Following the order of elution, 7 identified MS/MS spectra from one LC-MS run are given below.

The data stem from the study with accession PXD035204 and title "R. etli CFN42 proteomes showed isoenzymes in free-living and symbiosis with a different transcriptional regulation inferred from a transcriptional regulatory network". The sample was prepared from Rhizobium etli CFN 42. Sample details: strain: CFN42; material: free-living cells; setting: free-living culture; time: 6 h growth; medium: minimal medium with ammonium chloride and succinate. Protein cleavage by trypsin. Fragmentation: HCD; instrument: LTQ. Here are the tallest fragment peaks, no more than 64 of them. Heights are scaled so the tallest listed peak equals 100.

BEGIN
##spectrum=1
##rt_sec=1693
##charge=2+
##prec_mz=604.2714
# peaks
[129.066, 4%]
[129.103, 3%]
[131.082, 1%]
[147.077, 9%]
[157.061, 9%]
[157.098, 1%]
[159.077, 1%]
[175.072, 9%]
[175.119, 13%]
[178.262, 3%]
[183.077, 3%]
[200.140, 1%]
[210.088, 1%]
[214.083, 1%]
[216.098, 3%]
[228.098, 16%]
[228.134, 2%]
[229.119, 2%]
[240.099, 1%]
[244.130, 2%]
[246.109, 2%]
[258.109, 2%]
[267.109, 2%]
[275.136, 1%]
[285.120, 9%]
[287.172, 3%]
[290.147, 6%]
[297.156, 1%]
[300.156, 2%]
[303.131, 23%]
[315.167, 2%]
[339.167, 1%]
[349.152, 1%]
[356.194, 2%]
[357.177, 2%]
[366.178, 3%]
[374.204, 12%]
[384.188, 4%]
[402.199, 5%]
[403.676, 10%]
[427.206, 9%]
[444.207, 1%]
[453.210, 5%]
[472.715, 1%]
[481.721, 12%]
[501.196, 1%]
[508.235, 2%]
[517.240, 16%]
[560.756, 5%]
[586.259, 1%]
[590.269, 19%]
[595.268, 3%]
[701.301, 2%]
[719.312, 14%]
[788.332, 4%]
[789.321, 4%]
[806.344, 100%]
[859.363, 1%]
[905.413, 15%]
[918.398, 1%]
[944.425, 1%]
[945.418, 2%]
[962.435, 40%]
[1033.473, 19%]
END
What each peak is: {"y1 +R": 175.119, "y2 +D": 290.147, "y3 +H": 427.206, "y4 +Y": 590.269, "y5 +E": 719.312, "y6 +S": 806.344, "y6^2": 403.676, "y7 +V": 905.413, "y7^2": 453.210, "y8 +G": 962.435, "y8^2": 481.721, "y9 +A": 1033.473, "y9^2": 517.240, "y10^2 +S": 560.756, "b2 +SS": 175.072, "b3 +A": 246.109, "b4 +G": 303.131, "b5 +V": 402.199, "b9": 918.398, "y5-H2O": 701.301, "y6-H2O": 788.332, "y6-NH3": 789.321, "y7-H2O^2": 444.207, "y8-H2O": 944.425, "y8-H2O^2": 472.715, "y9-H2O^2": 508.235, "b2-H2O": 157.061, "b3-H2O": 228.098, "b4-H2O": 285.120, "b5-H2O": 384.188, "a2": 147.077, "a4": 275.136, "a5": 374.204, "precursor-H2O^2": 595.268, "AG internal": 129.066, "GV-CO internal": 129.103, "SA-CO internal": 131.082, "GV internal": 157.098, "SA internal": 159.077, "SAG internal": 216.098, "AGV internal": 228.134, "GVS internal": 244.130, "SAGV internal": 315.167}
Best match: SSAGVSEYHDR (prob. 0.99)
Molecular formula: C49H74N16O20 | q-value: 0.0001 | Protein match: Hypothetical conserved protein (RHE_PE00437, Q2JZX5)

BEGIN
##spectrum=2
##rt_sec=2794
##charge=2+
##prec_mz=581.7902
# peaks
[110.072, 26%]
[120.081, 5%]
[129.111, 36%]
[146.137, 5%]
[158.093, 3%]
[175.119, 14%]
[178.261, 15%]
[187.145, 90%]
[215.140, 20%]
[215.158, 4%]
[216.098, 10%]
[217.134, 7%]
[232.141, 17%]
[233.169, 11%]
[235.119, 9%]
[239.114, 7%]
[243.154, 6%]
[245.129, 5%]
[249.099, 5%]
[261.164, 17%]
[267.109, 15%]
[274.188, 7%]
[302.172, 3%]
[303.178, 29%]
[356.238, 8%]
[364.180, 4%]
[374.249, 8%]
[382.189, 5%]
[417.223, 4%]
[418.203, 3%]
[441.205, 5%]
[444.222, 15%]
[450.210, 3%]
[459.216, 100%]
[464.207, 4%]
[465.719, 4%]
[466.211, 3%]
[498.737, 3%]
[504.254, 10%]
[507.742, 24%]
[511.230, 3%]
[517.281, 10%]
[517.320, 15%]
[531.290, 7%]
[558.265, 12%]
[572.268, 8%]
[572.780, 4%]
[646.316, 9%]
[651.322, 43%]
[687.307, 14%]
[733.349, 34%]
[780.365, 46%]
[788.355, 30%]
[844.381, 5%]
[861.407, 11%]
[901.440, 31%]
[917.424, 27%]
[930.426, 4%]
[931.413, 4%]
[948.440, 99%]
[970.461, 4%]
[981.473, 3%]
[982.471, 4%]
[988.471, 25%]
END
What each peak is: {"y1 +R": 175.119, "y2 +Q": 303.178, "y3 +D": 418.203, "y4 +L": 531.290, "y5 +D": 646.316, "y6 +S": 733.349, "y7 +Q": 861.407, "y8 +S": 948.440, "b2 +TI": 215.140, "b3 +S": 302.172, "y1-NH3": 158.093, "y7-NH3": 844.381, "y8-H2O": 930.426, "y8-NH3": 931.413, "y8-H2O^2": 465.719, "y8-NH3^2": 466.211, "a2": 187.145, "precursor-H2O^2": 572.780}
Best match: TISQSDLDQR (prob. 0.99)
Molecular formula: C46H79N15O20 | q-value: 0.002 | Protein match: Multidrug-efflux system secretion protein, HlyD family (mexE1, Q2K4X4)

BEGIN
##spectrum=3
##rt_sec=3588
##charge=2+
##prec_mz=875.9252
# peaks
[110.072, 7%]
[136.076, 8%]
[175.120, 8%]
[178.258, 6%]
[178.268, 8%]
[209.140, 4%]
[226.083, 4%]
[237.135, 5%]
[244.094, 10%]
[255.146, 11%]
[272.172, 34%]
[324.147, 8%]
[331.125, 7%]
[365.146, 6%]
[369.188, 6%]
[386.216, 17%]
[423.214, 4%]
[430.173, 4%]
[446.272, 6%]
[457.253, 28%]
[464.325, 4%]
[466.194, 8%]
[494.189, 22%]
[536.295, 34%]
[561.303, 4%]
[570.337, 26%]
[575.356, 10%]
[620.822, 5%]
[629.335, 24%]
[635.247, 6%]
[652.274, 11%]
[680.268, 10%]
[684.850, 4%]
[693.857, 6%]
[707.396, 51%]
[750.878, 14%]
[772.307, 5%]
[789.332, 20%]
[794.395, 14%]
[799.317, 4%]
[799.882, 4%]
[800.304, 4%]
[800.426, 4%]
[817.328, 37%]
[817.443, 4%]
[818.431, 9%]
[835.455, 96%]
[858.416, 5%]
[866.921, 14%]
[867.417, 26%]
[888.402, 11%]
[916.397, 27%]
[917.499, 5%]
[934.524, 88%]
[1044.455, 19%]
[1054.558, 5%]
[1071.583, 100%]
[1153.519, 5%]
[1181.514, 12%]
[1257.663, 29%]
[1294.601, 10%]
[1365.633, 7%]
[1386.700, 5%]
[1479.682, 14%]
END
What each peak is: {"y1 +R": 175.120, "y2 +P": 272.172, "y3 +N": 386.216, "y4 +A": 457.253, "y5 +L": 570.337, "y6 +H": 707.396, "y7 +Q": 835.455, "y8 +V": 934.524, "y9 +H": 1071.583, "y9^2": 536.295, "y10 +W": 1257.663, "y10^2": 629.335, "y11 +E": 1386.700, "y11^2": 693.857, "y12^2 +N": 750.878, "y13^2 +S": 794.395, "b3 +YSN": 365.146, "b4 +E": 494.189, "b5 +W": 680.268, "b6 +H": 817.328, "b7 +V": 916.397, "b8 +Q": 1044.455, "b9 +H": 1181.514, "b10 +L": 1294.601, "b11 +A": 1365.633, "b12 +N": 1479.682, "y2-NH3": 255.146, "y3-NH3": 369.188, "y7-NH3": 818.431, "y8-NH3": 917.499, "y9-NH3": 1054.558, "y10-NH3^2": 620.822, "y11-H2O^2": 684.850, "b6-H2O": 799.317, "b6-NH3": 800.304, "a4": 466.194, "a5": 652.274, "a6": 789.332, "a7": 888.402, "a9": 1153.519, "precursor-H2O^2": 866.921, "precursor-NH3^2": 867.417, "HV-CO internal": 209.140, "NE-H2O internal": 226.083, "HV internal": 237.135, "NE internal": 244.094, "WH internal": 324.147, "SNE internal": 331.125, "WHV internal": 423.214, "NEW internal": 430.173, "imm. H": 110.072, "imm. Y": 136.076}
Best match: YSNEWHVQHLANPR (prob. 0.99)
Molecular formula: C78H111N25O22 | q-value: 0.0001

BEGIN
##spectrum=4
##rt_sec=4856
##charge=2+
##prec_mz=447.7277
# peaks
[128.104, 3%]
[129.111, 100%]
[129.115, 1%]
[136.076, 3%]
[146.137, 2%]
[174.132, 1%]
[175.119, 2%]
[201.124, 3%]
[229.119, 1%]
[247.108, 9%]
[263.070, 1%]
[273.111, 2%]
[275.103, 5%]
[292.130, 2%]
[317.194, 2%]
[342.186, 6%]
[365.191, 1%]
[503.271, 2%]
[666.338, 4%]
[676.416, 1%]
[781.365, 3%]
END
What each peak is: {"y1 +R": 175.119, "y3 +AA": 317.194, "y4 +W": 503.271, "y5 +Y": 666.338, "y6 +D": 781.365, "b2 +LD": 229.119, "a2": 201.124, "imm. R": 129.115, "imm. Y": 136.076}
Best match: LDYWAAR (prob. 0.90)
Molecular formula: C42H59N11O11 | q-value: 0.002 | Protein match: Dihydroorotate dehydrogenase (quinone) (pyrD, Q2KCS8)

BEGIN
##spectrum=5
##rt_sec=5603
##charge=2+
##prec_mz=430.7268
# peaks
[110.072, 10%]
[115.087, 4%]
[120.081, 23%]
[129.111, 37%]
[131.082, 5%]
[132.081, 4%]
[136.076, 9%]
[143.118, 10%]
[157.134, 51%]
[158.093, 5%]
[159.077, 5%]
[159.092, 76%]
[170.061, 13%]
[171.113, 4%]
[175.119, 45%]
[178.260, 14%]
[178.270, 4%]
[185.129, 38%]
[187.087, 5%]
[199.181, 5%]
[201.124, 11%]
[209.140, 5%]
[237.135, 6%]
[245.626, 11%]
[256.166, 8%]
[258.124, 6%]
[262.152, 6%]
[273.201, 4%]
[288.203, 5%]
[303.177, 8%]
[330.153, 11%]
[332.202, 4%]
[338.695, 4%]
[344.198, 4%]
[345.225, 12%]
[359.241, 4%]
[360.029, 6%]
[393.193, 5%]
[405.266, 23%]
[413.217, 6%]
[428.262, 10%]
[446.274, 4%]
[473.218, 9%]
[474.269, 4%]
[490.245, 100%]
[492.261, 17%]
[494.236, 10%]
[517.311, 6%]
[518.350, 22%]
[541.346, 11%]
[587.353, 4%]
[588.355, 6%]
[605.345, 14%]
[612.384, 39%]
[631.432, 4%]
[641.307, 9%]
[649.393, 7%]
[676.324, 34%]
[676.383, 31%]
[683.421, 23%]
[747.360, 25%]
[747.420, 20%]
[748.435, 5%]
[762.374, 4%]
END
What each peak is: {"y1 +R": 175.119, "y2 +S": 262.152, "y3 +M": 393.193, "y4 +P": 490.245, "y4^2": 245.626, "y5 +W": 676.324, "y6 +A": 747.360, "b2 +IA": 185.129, "y1-NH3": 158.093, "y4-NH3": 473.218, "y5-NH3^2": 330.153, "a2": 157.134, "AW internal": 258.124, "imm. W": 159.092}
Best match: IAWPMSR (prob. 0.99)
Molecular formula: C39H61N11O9S | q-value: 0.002 | Protein match: Probable branched-chain-amino-acid aminotransferase (RHE_CH01953, Q2K8U7)

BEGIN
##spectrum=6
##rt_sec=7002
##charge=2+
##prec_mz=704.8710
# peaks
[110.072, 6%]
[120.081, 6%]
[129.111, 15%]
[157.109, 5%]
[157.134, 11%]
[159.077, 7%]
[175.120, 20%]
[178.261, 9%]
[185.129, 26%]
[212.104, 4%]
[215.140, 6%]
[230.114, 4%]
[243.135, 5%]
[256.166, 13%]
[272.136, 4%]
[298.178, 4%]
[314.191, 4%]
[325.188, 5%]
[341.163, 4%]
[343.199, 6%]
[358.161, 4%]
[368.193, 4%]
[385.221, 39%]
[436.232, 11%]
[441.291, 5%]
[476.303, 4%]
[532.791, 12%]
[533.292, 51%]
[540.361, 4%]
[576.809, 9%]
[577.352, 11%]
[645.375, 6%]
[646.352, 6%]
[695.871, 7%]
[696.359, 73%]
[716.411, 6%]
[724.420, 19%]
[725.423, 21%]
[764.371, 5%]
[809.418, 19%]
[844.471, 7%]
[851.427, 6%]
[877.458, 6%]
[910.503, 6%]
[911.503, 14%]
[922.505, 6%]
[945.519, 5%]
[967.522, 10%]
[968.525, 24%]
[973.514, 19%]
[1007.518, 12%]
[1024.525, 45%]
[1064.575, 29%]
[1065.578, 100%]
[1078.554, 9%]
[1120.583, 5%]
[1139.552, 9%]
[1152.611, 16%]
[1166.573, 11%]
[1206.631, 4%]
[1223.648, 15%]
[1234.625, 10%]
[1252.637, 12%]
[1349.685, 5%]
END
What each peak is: {"y1 +R": 175.120, "y3 +FN": 436.232, "y6 +AQE": 764.371, "y7 +L": 877.458, "y8 +F": 1024.525, "y9 +D": 1139.552, "y10 +L": 1252.637, "b3 +RLD": 385.221, "b5 +FL": 645.375, "b6 +A": 716.411, "b7 +Q": 844.471, "b8 +E": 973.514, "b9 +F": 1120.583, "b10 +N": 1234.625, "y1-H2O": 157.109, "y2-NH3": 272.136, "b3-NH3": 368.193, "a8": 945.519, "a10": 1206.631, "precursor-H2O^2": 695.871, "precursor-NH3^2": 696.359, "imm. F": 120.081}
Best match: RLDFLAQEFNR (prob. 0.99)
Molecular formula: C63H97N19O18 | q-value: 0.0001 | Protein match: Hypothetical conserved protein (RHE_CH01447, Q2KA86)
Another precursor seems to contribute: LEDEIYTLAGER [z=2] - b2 243.135, b3 358.161, y6 646.352, y7 809.418, y8 922.505, y10 1166.573

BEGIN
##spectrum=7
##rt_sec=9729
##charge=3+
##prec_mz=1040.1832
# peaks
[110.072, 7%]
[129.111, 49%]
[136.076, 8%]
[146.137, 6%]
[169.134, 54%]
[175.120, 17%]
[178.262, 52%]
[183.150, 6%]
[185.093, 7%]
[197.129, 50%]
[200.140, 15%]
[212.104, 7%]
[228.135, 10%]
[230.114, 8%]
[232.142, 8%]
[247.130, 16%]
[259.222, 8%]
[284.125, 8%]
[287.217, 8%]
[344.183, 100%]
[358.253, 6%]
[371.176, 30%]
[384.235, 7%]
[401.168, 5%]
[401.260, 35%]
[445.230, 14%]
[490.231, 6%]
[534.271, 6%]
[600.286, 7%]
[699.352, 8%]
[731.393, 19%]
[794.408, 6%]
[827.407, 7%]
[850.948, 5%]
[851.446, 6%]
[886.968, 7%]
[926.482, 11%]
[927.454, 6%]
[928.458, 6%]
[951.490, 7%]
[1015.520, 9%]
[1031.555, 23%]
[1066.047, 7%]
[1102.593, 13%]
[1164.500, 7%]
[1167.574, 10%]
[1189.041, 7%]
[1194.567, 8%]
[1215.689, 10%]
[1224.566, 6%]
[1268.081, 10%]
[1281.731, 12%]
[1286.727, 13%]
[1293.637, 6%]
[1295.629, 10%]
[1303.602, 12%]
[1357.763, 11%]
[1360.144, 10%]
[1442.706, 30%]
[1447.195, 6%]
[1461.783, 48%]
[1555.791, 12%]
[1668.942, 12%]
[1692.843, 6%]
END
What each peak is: {"y2 +VE": 247.130, "y3 +P": 344.183, "y4 +T": 445.230, "b3 +C(cam)PI": 371.176, "b6 +GTA": 600.286, "b7 +V": 699.352, "b8 +Q": 827.407, "b9 +V": 926.482, "b16^2": 850.948, "b15-NH3": 1555.791, "GTA-H2O internal": 212.104, "GTA internal": 230.114, "PHIAD internal": 534.271, "imm. H": 110.072, "b16^2 isotope": 851.446}
Best match: C(cam)PIGTAVQVLPHIADQAEGATQVSETTPVE (prob. 0.90)
Molecular formula: C133H216N36O48S | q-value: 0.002 | Protein match: Hypothetical conserved protein (RHE_PF00470, Q2JYH6)